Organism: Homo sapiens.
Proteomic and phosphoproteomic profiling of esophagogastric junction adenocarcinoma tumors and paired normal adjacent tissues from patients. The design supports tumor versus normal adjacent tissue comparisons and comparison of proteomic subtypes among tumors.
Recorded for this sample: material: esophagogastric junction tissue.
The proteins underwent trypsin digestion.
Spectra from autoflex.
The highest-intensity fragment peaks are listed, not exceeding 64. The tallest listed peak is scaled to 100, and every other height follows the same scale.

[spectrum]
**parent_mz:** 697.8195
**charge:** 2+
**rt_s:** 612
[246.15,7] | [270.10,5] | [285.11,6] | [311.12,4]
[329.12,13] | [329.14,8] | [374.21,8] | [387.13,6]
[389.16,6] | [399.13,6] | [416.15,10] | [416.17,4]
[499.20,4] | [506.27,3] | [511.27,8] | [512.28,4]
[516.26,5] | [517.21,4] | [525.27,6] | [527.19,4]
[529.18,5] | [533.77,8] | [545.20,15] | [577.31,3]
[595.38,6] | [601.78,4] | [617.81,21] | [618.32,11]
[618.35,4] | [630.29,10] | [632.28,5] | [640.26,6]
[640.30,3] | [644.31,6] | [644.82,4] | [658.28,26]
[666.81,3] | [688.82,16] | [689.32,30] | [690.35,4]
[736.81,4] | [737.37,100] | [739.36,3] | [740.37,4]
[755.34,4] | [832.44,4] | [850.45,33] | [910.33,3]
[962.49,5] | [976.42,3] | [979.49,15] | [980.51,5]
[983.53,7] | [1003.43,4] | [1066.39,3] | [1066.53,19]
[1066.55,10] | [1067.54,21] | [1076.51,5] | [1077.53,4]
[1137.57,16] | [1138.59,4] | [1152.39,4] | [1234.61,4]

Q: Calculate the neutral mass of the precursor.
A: First m/z − 1.00728, then × 2: 1393.624 Da.

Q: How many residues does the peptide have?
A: 12 amino acid residues.

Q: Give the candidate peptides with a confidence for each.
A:
1. C[Carbamidomethyl]PASELPEHQAR: 0.99

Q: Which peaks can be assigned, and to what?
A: y6 = 737.37 | y7 = 850.45 | prec-NH3(2+) = 689.32 | b6 = 658.28 | y11(2+) = 617.81 | y9 13C = 1067.54 | y9 = 1066.53 | y10 = 1137.57 | prec-H2O(2+) = 688.82 | y8 = 979.49 | b5 = 545.20 | b3 = 329.12 | a6 = 630.29 | y9(2+) = 533.77 | y4 = 511.27 | y2 = 246.15 | y11 = 1234.61 | b7 = 755.34 | b4 = 416.17 | b3-H2O = 311.12 | b11-H2O(2+) = 601.78 | b5-H2O = 527.19 | y7-H2O = 832.44 | b9-H2O = 1003.43

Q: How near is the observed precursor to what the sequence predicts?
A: Since the calculated m/z is 697.8277, the error works out to -11.8 ppm.

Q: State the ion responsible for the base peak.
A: At m/z 737.37 the ion is y6, which denotes the last 6 residues (PEHQAR), charge 1+.

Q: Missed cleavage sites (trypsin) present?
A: No site was missed.